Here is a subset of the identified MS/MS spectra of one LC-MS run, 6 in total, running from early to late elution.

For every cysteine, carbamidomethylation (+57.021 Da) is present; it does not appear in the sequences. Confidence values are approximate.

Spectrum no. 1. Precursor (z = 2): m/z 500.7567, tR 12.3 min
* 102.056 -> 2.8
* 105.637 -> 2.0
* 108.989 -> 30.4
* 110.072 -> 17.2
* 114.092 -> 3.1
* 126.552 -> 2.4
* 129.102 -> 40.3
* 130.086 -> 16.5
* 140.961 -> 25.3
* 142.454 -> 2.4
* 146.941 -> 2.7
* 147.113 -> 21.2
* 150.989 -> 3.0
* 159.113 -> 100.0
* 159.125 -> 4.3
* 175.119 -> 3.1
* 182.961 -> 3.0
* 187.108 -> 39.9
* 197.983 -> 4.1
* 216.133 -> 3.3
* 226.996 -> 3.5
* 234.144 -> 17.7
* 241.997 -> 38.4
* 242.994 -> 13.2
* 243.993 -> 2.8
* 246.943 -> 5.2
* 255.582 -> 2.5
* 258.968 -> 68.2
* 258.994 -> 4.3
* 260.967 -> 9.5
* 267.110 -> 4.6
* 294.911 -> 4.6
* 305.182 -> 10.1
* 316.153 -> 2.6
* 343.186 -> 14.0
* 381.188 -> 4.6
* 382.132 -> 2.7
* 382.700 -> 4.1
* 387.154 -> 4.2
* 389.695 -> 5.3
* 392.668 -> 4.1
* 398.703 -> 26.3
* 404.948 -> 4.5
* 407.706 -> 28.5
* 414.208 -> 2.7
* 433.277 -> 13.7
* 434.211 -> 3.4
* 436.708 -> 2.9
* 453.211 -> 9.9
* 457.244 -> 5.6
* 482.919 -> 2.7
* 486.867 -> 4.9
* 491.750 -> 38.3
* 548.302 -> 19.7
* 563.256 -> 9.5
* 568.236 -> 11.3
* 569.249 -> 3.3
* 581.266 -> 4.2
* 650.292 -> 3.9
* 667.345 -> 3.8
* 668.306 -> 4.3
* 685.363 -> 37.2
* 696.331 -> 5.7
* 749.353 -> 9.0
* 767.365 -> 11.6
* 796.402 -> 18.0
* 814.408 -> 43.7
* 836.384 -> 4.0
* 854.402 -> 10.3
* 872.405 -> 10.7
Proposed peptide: SVEHDKASK 0.99
Mass error: +0.3 ppm; Source protein: 26S proteasome non-ATPase regulatory subunit 5 (PSMD5, Q16401)
Fragment matches:
102.056  E immonium
110.072  H immonium
129.102  y(1)-H2O
130.086  y(1)-NH3
147.113  y(1)
159.113  a(2)
187.108  b(2)
216.133  y(2)-H2O
234.144  y(2)
267.110  EH internal
305.182  y(3)
316.153  b(3)
343.186  y(6)²⁺
381.188  HDK internal
398.703  y(7)-H2O²⁺
407.706  y(7)²⁺
433.277  y(4)
453.211  b(4)
457.244  y(8)²⁺
491.750  p-H2O²⁺
548.302  y(5)
568.236  b(5)
685.363  y(6)
696.331  b(6)
749.353  b(7)-H2O
767.365  b(7)
796.402  y(7)-H2O
814.408  y(7)
836.384  b(8)-H2O
854.402  b(8)

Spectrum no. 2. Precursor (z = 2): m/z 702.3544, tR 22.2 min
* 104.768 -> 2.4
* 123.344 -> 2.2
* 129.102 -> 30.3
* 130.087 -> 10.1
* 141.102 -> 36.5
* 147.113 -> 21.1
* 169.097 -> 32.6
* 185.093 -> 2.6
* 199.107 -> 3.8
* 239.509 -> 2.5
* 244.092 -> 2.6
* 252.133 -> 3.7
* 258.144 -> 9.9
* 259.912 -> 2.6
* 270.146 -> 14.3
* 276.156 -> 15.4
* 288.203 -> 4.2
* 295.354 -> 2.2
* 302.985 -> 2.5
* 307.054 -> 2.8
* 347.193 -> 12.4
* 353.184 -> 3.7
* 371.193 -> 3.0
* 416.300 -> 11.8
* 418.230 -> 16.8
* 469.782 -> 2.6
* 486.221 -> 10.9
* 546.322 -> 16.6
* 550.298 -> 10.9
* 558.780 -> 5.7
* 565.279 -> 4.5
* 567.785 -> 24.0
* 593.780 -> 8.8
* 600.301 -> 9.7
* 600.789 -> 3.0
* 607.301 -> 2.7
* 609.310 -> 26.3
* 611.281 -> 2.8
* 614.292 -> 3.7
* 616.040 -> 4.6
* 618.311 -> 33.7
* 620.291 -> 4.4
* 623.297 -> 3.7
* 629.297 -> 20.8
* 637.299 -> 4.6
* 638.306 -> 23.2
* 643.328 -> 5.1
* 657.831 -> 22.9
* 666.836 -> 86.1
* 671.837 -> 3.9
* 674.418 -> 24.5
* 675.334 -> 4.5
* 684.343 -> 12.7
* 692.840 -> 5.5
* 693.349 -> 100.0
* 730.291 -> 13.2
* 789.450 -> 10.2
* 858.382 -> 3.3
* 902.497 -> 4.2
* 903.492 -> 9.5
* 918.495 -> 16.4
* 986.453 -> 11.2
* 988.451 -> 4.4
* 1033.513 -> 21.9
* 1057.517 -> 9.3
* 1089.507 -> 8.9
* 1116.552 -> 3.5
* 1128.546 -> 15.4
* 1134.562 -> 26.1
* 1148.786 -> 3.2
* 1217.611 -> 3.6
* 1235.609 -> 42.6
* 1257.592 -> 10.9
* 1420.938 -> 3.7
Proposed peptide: APTTDEDKKAAEK 0.99
Mass error: +0.2 ppm
Fragment matches:
129.102  y(1)-H2O
130.087  y(1)-NH3
141.102  a(2)
147.113  y(1)
169.097  b(2)
199.107  PT internal
252.133  b(3)-H2O
258.144  y(2)-H2O
270.146  b(3)
276.156  y(2)
347.193  y(3)
353.184  b(4)-H2O
371.193  b(4)
418.230  y(4)
486.221  b(5)
546.322  y(5)
558.780  y(10)-H2O²⁺
567.785  y(10)²⁺
609.310  y(11)-H2O²⁺
618.311  y(11)²⁺
620.291  b(12)-H2O²⁺
629.297  b(12)²⁺
657.831  y(12)-H2O²⁺
666.836  y(12)²⁺
674.418  y(6)
693.349  p-H2O²⁺
730.291  b(7)
789.450  y(7)
858.382  b(8)
918.495  y(8)
1033.513  y(9)
1057.517  b(10)
1116.552  y(10)-H2O
1128.546  b(11)
1134.562  y(10)
1217.611  y(11)-H2O
1235.609  y(11)
1257.592  b(12)

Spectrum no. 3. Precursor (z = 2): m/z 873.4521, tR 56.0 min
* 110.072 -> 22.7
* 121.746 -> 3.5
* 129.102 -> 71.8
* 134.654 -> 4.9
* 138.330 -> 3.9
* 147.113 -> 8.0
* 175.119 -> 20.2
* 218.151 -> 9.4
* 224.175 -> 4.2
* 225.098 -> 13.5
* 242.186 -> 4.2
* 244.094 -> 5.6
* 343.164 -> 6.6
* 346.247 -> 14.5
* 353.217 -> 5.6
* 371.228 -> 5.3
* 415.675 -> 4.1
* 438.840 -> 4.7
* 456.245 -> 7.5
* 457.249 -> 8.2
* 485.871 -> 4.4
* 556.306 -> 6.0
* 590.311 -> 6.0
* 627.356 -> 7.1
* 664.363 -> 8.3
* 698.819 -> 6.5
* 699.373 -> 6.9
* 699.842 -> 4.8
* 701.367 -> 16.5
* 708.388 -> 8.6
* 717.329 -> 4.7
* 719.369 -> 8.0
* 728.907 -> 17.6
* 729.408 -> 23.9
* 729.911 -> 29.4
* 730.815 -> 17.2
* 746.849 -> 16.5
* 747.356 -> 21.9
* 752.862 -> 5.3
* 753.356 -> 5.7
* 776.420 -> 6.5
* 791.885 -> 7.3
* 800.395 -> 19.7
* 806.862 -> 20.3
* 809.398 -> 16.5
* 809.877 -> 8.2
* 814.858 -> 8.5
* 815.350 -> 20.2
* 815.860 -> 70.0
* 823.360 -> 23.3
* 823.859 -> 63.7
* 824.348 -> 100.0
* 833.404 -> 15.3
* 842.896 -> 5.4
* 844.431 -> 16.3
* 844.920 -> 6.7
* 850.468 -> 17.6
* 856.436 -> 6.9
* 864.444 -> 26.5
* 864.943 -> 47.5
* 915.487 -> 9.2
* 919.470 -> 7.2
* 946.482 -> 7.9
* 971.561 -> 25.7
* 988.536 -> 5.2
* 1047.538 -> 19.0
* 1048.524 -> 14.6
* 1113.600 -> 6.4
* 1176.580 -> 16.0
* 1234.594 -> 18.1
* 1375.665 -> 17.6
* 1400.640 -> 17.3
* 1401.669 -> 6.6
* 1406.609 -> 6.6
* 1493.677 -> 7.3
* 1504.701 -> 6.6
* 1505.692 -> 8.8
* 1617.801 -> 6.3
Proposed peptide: KLEAQETLNEEDKAK 0.99
Mass error: +3.1 ppm; Source protein: Bromodomain adjacent to zinc finger domain protein 2A (BAZ2A, Q9UIF9)
Fragment matches:
129.102  y(1)-H2O
147.113  y(1)
218.151  y(2)
224.175  b(2)-H2O
242.186  b(2)
346.247  y(3)
353.217  b(3)-H2O
371.228  b(3)
457.249  b(8)²⁺
590.311  y(5)
699.373  b(6)
719.369  y(6)
752.862  y(13)²⁺
791.885  b(14)-NH3²⁺
800.395  b(14)²⁺
809.398  y(14)²⁺
833.404  y(7)
864.444  p-H2O²⁺
864.943  p-NH3²⁺
946.482  y(8)
1047.538  y(9)
1176.580  y(10)
1375.665  y(12)
1400.640  b(12)
1504.701  y(13)
1505.692  y(13) M+1
1617.801  y(14)

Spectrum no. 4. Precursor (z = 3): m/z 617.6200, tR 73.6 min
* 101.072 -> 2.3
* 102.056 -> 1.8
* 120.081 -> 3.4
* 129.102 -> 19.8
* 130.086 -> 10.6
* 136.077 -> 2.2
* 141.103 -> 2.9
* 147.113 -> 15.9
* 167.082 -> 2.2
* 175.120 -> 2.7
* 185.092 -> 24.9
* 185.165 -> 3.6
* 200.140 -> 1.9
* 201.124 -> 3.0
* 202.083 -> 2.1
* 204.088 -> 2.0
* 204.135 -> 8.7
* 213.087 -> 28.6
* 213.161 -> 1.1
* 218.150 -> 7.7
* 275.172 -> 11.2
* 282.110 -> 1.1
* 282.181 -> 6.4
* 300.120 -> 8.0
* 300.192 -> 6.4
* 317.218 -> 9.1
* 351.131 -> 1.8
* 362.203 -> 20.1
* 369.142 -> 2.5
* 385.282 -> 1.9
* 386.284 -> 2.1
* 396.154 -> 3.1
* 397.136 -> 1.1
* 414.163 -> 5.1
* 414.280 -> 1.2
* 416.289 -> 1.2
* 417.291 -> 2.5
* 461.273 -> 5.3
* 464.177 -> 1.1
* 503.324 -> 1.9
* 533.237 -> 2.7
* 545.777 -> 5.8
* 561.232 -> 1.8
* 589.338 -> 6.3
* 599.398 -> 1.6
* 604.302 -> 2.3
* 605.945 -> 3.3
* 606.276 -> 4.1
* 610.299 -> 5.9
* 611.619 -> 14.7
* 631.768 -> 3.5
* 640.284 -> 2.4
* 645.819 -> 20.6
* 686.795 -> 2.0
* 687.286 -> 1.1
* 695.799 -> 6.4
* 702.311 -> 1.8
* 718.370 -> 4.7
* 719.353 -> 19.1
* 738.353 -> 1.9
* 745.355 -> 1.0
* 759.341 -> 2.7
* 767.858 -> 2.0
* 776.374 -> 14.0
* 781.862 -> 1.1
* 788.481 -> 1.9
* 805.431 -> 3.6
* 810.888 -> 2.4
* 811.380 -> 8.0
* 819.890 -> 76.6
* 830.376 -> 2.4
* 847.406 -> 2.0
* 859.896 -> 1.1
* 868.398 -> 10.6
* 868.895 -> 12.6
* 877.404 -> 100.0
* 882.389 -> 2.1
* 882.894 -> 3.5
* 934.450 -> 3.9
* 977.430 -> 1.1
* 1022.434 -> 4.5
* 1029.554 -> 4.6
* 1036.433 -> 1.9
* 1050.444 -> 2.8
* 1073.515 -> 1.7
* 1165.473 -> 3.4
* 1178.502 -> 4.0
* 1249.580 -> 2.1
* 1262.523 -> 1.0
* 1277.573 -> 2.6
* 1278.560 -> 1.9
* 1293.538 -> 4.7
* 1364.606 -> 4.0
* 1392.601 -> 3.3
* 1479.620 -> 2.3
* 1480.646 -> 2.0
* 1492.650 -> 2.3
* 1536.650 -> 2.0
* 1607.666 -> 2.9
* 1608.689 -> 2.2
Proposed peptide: PDSNFAERSEEQVSGAK 0.90
Mass error: -3.3 ppm; Source protein: 2-hydroxyacyl-CoA lyase 1 (HACL1, Q9UJ83)
Fragment matches:
101.072  Q immonium
102.056  E immonium
120.081  F immonium
129.102  y(1)-H2O
130.086  y(1)-NH3
147.113  y(1)
185.092  a(2)
200.140  y(2)-H2O
201.124  y(2)-NH3
202.083  SN internal
213.087  b(2)
218.150  y(2)
275.172  y(3)
282.110  b(3)-H2O
300.120  b(3)
362.203  y(4)
396.154  b(4)-H2O
397.136  b(4)-NH3
414.163  b(4)
461.273  y(5)
464.177  DSNF internal
533.237  a(5)
545.777  y(10)²⁺
561.232  b(5)
610.299  y(11)²⁺
611.619  p-H2O³⁺
631.768  b(11)²⁺
645.819  y(12)²⁺
686.795  b(12)-H2O²⁺
687.286  b(12)-NH3²⁺
695.799  b(12)²⁺
718.370  y(7)
719.353  y(13)²⁺
767.858  y(14)-NH3²⁺
776.374  y(14)²⁺
810.888  y(15)-H2O²⁺
811.380  y(15)-NH3²⁺
819.890  y(15)²⁺
868.398  y(16)-H2O²⁺
868.895  y(16)-NH3²⁺
877.404  y(16)²⁺
934.450  y(9)
1073.515  y(10)-NH3
1262.523  b(11)

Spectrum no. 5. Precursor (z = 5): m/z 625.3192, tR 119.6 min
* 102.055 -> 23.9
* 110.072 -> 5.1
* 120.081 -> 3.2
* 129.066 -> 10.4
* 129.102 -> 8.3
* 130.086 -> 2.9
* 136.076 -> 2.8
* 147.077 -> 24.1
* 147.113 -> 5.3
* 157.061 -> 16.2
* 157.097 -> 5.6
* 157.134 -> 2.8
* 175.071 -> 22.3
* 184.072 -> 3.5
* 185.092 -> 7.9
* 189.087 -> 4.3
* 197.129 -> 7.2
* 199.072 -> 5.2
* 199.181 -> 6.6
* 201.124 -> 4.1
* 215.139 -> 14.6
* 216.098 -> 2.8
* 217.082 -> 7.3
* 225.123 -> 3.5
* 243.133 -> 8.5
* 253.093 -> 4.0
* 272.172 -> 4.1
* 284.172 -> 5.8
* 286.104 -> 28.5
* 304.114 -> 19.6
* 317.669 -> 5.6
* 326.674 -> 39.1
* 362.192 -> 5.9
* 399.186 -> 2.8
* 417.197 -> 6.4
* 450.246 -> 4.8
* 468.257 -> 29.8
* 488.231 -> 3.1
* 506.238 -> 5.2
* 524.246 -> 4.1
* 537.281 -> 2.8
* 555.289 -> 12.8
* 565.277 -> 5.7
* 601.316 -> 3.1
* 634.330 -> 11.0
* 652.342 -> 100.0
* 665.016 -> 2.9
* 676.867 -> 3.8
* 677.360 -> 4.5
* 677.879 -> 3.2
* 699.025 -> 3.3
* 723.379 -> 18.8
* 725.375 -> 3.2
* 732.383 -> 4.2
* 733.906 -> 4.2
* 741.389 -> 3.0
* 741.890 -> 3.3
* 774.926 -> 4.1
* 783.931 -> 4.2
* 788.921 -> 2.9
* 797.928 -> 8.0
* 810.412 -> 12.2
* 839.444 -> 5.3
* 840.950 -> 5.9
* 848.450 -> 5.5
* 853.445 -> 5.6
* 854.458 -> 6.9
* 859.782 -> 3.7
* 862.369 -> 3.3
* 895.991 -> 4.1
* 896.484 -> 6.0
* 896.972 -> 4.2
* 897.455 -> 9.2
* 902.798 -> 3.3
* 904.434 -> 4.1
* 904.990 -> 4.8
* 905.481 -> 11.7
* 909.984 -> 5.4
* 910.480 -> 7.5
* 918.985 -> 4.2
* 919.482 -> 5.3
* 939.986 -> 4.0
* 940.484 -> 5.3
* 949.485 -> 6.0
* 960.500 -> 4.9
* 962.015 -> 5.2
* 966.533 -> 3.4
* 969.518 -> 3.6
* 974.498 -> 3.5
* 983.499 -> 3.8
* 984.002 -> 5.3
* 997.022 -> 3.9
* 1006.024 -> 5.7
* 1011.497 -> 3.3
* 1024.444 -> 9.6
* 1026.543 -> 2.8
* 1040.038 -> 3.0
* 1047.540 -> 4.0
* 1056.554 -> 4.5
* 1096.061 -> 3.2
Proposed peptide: SSELEGDTITLKPRPSADLTNSSAPSPSHK 0.99
Mass error: +2.2 ppm; Source protein: Serine/threonine-protein kinase MARK2 (MARK2, Q7KZI7)
Fragment matches:
102.055  E immonium
110.072  H immonium
129.102  y(1)-H2O
130.086  y(1)-NH3
147.077  a(2)
147.113  y(1)
157.061  b(2)-H2O
157.097  PS-CO internal
175.071  b(2)
185.092  PS internal
189.087  SE-CO internal
197.129  TI-H2O internal
199.072  SE-H2O internal
215.139  TI internal
216.098  TN internal
217.082  SE internal
225.123  EL-H2O internal
243.133  EL internal
284.172  y(2)
286.104  b(3)-H2O
304.114  b(3)
317.669  y(6)-H2O²⁺
326.674  y(6)²⁺
362.192  y(7)²⁺
399.186  b(4)-H2O
417.197  b(4)
450.246  y(4)-H2O
468.257  y(4)
506.238  y(10)²⁺
537.281  y(5)-H2O
555.289  y(5)
634.330  y(6)-H2O
652.342  y(6)
677.360  b(13)-H2O²⁺
723.379  y(7)
810.412  y(8)
859.782  y(25)³⁺
897.455  y(9)
902.798  y(26)³⁺
940.484  y(27)³⁺
949.485  b(18)²⁺
983.499  y(28)³⁺
997.022  b(19)-H2O²⁺
1006.024  b(19)²⁺
1011.497  y(10)
1047.540  b(20)-H2O²⁺
1056.554  b(20)²⁺
1096.061  y(21)²⁺

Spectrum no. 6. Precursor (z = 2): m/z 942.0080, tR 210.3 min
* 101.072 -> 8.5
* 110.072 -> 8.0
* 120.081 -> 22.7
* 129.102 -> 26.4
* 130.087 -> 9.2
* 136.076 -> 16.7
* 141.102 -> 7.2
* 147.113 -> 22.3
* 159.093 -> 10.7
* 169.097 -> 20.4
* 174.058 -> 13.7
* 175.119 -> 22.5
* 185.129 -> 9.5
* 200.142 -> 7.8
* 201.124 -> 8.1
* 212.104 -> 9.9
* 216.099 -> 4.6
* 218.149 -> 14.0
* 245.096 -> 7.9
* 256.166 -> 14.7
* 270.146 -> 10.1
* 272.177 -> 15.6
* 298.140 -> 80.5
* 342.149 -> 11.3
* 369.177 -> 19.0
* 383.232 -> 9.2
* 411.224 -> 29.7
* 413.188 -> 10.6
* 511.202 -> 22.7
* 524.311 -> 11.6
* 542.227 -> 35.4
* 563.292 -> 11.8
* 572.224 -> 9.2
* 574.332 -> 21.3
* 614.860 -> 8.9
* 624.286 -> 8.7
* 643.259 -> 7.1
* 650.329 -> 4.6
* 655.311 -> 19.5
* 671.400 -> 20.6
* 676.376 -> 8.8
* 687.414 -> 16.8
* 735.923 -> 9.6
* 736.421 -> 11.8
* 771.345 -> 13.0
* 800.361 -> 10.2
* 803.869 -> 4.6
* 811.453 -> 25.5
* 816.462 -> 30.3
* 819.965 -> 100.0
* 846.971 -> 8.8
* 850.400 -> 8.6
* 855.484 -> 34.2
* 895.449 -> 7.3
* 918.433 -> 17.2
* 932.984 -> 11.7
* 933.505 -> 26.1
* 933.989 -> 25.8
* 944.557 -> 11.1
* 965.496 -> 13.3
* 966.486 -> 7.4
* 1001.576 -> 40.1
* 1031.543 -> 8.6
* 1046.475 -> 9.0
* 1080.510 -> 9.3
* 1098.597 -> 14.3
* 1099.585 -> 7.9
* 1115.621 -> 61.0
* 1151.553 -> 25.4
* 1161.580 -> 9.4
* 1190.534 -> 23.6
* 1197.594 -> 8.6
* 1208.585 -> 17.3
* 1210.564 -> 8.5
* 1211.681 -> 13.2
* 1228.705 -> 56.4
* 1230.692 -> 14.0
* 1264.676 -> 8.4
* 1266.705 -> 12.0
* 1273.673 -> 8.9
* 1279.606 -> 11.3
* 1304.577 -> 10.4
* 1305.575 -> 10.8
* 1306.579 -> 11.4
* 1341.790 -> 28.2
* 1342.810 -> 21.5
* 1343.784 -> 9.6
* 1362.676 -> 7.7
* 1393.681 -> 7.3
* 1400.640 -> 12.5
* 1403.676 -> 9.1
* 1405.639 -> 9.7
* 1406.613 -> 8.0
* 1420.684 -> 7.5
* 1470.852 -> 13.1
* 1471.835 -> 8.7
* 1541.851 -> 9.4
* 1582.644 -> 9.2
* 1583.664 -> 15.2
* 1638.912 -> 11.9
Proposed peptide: (ac)-MAPAEILNGKEISAQIR 0.99
Mass error: +1.7 ppm; Source protein: C-1-tetrahydrofolate synthase, cytoplasmic (MTHFD1, P11586)
Fragment matches:
101.072  Q immonium
141.102  AP-CO internal
169.097  AP internal
174.058  b(1)
175.119  y(1)
201.124  IS internal
245.096  b(2)
298.140  PAE internal
342.149  b(3)
369.177  APAE internal
411.224  PAEI internal
413.188  b(4)
524.311  PAEIL internal
542.227  b(5)
574.332  y(5)
614.860  y(11)²⁺
655.311  b(6)
671.400  y(12)²⁺
687.414  y(6)
735.923  y(13)²⁺
736.421  y(13)²⁺ M+1
811.453  y(15)-NH3²⁺
816.462  y(7)
819.965  y(15)²⁺
846.971  y(16)-NH3²⁺
855.484  y(16)²⁺
933.505  p-NH3²⁺
944.557  y(8)
1001.576  y(9)
1098.597  y(10)-NH3
1115.621  y(10)
1211.681  y(11)-NH3
1228.705  y(11)
1341.790  y(12)
1470.852  y(13)
1541.851  y(14)
1638.912  y(15)

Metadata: Sample organism: Homo sapiens. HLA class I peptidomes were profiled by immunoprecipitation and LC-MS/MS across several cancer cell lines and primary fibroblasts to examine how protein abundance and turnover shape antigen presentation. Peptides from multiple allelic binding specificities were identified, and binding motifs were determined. Experimental condition: strain: HCC1937; material: cells; extract: HLA class I bound peptides (immunoprecipitation); method: Q Exactive. Peptide fragmentation: HCD.